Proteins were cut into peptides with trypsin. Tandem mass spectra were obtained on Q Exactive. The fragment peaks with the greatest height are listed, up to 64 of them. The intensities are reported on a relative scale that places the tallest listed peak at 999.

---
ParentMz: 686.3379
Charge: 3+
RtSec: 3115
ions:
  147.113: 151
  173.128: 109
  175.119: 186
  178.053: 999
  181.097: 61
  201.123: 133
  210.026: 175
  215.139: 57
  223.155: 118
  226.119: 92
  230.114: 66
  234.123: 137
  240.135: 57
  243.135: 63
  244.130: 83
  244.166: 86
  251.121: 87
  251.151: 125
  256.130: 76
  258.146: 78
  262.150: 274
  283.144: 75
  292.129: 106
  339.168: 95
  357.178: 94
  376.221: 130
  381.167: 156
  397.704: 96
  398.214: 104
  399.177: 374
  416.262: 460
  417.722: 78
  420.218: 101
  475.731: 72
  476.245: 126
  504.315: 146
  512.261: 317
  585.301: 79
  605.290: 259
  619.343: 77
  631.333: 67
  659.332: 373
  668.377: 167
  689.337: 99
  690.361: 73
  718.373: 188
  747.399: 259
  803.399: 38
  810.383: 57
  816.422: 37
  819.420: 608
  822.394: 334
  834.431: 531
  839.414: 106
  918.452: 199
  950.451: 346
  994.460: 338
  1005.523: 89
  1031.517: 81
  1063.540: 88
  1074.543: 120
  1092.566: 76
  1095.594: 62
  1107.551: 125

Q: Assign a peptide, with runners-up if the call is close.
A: {"NFHIFYQLC(cam)SGADKTQK": 0.99}

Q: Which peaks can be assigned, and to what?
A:
147.11: y(1)
234.12: a(2)
258.15: y(2)-NH3
376.22: y(3)
381.17: b(3)-H2O
399.18: b(3)
417.72: y(8) 2+
475.73: b(7) 2+
504.32: y(4)
512.26: b(4)
619.34: y(5)
631.33: a(5)
659.33: b(5)
747.40: y(7)
816.42: y(8)-H2O
822.39: b(6)
834.43: y(8)
950.45: b(7)
994.46: y(9)
1063.54: b(8)
1107.55: y(10)